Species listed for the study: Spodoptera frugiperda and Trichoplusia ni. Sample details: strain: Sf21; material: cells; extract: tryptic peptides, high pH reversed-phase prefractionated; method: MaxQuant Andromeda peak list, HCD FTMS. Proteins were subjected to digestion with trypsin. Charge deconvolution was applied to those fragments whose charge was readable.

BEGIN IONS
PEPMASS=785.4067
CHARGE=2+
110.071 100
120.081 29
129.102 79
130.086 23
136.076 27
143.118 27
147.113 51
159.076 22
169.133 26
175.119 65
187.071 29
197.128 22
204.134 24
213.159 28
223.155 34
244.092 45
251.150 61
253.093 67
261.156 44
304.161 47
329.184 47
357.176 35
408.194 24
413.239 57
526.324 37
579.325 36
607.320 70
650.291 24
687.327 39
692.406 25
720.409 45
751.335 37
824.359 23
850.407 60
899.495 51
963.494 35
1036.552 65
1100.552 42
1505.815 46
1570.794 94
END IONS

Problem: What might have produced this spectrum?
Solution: GEGILHIVTGANM(ox)GGK (very high, 99%)

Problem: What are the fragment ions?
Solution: 147.113: y1+; 204.134: y2+; 261.156: y3+; 408.194: y4+; 650.291: y7+; 751.335: y8+; 850.407: y9+; 963.494: y10+; 1100.552: y11+; 187.071: b2+; 244.092: b3+; 357.176: b4+; 607.320: b6+; 720.409: b7+; 129.102: y1-H2O+; 130.086: y1-NH3+; 899.495: y10-CH4SO+; 1036.552: y11-CH4SO+; 159.076: a2+; 329.184: a4+; 579.325: a6+; 692.406: a7+; 213.159: int(IV); 223.155: int(LH-CO); 251.150: int(LH); 413.239: int(EGIL); 110.071: Imm-H

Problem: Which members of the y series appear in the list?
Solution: y1, y2, y3, y4, y7, y8, y9, y10 and y11.

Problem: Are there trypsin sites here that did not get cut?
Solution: No.

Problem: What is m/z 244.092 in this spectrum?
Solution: m/z 244.092, ion b3+, the first 3 residues (GEG), charge 1+.

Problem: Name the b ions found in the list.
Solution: b2, b3, b4, b6 and b7.